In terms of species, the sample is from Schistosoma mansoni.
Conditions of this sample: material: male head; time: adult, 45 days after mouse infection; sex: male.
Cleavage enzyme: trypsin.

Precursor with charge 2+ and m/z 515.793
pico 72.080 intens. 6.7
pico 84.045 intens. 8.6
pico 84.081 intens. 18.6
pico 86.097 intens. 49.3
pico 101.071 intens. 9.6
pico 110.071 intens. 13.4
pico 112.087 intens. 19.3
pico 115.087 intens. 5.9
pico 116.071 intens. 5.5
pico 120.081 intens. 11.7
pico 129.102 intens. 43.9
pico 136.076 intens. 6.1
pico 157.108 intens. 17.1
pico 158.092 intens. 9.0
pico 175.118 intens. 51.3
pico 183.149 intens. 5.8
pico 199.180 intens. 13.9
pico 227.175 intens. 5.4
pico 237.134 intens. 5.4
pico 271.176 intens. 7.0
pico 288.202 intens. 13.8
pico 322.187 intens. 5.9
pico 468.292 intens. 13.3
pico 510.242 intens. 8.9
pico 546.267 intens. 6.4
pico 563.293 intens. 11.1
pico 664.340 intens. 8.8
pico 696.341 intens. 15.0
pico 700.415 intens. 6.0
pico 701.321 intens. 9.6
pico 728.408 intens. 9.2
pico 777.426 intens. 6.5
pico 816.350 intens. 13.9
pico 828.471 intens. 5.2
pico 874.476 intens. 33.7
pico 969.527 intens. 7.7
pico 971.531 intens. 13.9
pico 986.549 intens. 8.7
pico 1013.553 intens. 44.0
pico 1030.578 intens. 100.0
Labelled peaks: [(175.118, "y1 +R"), (563.293, "y4 +PYQ"), (664.340, "y5 +T"), (777.426, "y6 +L"), (874.476, "y7 +P"), (468.292, "b4"), (728.408, "b6 +PY"), (157.108, "y1-H2O"), (158.092, "y1-NH3"), (546.267, "y4-NH3"), (237.134, "b2-NH3"), (700.415, "a6"), (1030.578, "parent"), (84.045, "immonium Q-NH3"), (86.097, "immonium L/I"), (101.071, "immonium Q"), (112.087, "immonium R-NH3"), (136.076, "immonium Y")]
Ranked matches:
1. RPLTPYQR: secure
Modified residues: none
Formula: C46H75N15O12
Calculated monoisotopic mass: 1029.5720 Da
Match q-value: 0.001
Protein: Protein quiver (G4VKC4)
Measured neutral mass: 1029.571 Da
Termini: one end was not made by the enzyme